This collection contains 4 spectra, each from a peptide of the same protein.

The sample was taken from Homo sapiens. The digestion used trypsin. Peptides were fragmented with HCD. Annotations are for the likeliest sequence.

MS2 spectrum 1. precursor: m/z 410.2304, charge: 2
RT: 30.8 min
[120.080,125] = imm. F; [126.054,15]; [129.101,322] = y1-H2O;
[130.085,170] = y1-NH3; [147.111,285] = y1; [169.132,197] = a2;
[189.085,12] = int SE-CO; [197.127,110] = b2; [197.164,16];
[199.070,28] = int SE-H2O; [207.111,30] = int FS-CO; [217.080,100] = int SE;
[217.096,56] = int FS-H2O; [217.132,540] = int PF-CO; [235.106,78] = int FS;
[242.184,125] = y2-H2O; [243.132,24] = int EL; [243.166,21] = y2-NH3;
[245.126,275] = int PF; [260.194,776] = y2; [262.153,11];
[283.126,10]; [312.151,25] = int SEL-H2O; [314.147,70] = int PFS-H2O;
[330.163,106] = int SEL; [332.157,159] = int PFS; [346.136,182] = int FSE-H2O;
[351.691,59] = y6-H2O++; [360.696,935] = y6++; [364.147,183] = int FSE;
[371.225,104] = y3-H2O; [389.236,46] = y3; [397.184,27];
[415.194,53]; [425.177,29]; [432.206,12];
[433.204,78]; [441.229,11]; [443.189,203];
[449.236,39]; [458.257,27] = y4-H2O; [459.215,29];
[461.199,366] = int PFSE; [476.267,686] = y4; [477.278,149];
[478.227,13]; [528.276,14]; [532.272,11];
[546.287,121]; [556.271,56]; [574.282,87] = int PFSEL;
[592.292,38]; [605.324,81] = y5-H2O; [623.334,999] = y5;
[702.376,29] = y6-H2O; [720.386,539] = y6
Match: VPFSELK, 99%

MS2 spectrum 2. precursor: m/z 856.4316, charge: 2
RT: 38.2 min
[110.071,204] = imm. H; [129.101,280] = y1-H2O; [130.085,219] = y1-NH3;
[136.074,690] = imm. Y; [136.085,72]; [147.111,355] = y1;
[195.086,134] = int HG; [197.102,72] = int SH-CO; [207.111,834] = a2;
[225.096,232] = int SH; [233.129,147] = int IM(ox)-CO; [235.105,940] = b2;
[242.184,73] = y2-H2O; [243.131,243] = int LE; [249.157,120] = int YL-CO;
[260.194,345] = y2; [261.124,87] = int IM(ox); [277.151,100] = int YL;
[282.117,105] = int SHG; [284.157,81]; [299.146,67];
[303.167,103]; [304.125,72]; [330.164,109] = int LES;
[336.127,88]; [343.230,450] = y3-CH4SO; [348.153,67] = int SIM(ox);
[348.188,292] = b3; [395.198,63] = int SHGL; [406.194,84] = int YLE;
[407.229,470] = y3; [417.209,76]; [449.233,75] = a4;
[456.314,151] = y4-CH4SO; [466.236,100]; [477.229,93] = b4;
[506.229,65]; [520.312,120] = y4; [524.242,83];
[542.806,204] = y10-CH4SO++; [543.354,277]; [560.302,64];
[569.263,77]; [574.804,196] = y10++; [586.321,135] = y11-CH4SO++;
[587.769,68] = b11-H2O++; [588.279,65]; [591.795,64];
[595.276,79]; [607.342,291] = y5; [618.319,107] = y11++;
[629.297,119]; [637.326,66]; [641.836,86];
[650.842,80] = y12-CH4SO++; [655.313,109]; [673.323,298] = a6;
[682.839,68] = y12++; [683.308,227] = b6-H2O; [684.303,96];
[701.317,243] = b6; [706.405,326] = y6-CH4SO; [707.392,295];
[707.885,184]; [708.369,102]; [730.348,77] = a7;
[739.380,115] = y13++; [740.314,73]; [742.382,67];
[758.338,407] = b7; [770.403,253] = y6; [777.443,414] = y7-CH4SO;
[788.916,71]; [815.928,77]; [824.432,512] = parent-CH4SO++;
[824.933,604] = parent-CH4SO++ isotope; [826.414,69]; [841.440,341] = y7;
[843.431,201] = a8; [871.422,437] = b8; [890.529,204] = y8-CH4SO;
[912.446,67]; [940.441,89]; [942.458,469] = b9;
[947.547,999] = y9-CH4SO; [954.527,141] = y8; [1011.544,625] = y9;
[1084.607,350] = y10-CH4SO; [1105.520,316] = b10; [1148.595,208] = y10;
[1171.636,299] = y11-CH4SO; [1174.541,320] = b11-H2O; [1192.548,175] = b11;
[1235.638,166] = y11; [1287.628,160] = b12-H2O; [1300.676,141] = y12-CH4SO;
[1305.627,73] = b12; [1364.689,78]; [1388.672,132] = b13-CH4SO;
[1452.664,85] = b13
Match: AYLESHGLAYSIM(ox)IK, 99%

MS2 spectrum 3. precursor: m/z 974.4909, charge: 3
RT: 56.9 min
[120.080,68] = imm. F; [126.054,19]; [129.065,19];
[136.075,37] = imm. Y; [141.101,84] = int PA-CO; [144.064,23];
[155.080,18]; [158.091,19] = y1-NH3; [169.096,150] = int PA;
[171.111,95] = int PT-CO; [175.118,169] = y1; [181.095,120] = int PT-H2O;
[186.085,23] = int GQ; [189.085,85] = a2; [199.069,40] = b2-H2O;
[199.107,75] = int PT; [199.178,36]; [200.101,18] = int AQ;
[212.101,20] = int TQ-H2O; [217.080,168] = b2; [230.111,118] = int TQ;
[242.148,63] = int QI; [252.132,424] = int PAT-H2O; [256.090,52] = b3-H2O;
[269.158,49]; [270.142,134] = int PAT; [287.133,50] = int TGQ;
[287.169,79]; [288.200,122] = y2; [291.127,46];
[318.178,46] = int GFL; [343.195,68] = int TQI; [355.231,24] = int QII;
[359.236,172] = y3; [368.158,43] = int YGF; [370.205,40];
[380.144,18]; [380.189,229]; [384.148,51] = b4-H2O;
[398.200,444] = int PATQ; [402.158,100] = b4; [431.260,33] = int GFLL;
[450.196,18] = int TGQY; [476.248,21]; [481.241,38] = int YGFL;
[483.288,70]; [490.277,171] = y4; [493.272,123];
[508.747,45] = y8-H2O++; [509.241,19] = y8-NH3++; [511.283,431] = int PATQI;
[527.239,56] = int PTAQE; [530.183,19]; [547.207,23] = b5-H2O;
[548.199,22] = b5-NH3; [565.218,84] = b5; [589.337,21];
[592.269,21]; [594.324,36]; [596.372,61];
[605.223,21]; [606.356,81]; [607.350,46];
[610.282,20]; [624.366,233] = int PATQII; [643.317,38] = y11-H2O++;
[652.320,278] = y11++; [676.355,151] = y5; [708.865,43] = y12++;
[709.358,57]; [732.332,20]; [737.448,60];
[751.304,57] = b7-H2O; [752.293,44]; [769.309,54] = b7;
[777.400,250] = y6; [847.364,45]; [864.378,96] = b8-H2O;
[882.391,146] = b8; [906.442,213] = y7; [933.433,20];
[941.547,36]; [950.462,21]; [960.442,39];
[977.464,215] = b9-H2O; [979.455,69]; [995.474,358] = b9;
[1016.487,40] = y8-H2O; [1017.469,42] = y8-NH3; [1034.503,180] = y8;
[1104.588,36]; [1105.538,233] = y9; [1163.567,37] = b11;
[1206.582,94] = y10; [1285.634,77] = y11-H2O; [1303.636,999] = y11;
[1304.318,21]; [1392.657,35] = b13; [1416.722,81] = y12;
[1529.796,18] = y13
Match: DTGQYGFLLPATQIIPTAQETWMALR, 99%

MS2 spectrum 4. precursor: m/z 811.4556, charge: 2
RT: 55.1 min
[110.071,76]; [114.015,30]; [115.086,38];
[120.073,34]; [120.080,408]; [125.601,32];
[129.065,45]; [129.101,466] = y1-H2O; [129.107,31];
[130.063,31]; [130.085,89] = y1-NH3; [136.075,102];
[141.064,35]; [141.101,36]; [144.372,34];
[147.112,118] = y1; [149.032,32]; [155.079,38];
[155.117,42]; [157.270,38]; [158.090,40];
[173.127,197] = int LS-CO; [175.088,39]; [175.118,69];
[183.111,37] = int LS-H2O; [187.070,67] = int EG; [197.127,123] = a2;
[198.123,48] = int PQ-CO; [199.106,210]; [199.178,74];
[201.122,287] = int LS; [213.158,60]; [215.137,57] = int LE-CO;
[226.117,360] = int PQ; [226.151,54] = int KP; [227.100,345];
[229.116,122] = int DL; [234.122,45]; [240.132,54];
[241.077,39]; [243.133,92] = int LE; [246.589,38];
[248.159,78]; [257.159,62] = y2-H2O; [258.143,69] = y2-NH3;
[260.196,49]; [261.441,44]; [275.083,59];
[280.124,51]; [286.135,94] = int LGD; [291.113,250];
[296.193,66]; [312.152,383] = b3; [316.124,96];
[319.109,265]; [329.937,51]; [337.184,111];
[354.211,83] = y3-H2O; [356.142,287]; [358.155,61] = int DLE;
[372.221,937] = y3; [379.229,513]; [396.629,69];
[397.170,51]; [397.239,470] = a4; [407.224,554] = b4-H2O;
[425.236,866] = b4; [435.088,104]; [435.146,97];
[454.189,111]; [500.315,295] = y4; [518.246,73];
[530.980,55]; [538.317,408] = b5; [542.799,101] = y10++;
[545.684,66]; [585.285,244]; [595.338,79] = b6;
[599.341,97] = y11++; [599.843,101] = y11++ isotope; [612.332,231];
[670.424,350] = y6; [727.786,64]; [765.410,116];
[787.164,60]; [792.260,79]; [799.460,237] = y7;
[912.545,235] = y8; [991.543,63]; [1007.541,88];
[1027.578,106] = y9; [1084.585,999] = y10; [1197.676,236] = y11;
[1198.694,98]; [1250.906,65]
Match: (pyro)-QLSLLGDLEGLKPQK, 99%

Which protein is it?
Carboxypeptidase A5 (CPA5, Q8WXQ8).

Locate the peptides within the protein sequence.
QLSLLGDLEGLKPQK (52-66), VPFSELK (84-90), AYLESHGLAYSIMIK (94-108), DTGQYGFLLPATQIIPTAQETWMALR (400-425).

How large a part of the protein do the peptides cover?
They account for 63 of the protein's 436 residues (14%).